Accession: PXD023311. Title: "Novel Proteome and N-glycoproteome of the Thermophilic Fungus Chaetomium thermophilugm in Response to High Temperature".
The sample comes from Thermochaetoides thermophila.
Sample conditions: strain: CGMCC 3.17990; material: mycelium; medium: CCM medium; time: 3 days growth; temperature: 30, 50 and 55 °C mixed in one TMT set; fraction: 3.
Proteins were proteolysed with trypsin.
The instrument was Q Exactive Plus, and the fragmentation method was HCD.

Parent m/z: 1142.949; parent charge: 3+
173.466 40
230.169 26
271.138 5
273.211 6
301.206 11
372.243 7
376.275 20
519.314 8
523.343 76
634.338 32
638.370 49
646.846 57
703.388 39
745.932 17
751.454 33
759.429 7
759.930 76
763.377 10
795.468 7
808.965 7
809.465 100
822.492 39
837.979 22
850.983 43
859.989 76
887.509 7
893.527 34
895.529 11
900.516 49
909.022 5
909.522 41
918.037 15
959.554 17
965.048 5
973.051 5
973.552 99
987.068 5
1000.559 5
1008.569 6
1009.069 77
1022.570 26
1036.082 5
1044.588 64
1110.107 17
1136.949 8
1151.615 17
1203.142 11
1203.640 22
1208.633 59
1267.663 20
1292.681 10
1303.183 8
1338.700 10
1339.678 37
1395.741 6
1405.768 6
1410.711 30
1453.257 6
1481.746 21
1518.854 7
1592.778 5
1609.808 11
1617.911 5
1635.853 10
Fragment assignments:
376.275  y1
523.343  y2
638.370  y3
751.454  y4
822.492  y5
893.527  y6
1022.570  y7
1151.615  y8
1208.633  y9
1339.678  y10
1410.711  y11
1481.746  y12
1609.808  y13
301.206  b1
372.243  b2
519.314  b3
634.338  b4
763.377  b5
1292.681  b8
646.846  b8(2+)
1405.768  b9
703.388  b9(2+)
1518.854  b10
759.930  b10(2+)
1617.911  b11
809.465  b11(2+)
859.989  b12(2+)
909.522  b13(2+)
973.552  b14(2+)
1009.069  b15(2+)
1044.588  b16(2+)
1110.107  b17(2+)
1203.142  b19(2+)
1267.663  b20(2+)
1303.183  b21(2+)
1338.700  b22(2+)
1592.778  y13-NH3
850.983  b12-H2O(2+)
900.516  b13-H2O(2+)
1000.559  b15-NH3(2+)
1036.082  b16-NH3(2+)
273.211  a1
1136.949  prec-H2O(3+)
271.138  QAA internal
230.169  intact tag
1203.640  b19(2+) isotope
Leading candidate: (tmt)-AAFDEGK(tmt)DLLVTVQAAMGEEAAIDFK(tmt) (confidence 99%)
Mods: a TMT 6/10/11-plex tag on the N-terminus, a TMT 6/10/11-plex tag on K7 and a TMT 6/10/11-plex tag on K26 | Calculated monoisotopic mass: 3425.8361 Da | Intensity explained: 88% | Backbone bonds with an ion: 23 of 25 | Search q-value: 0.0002 | Measured neutral mass: 3425.825 Da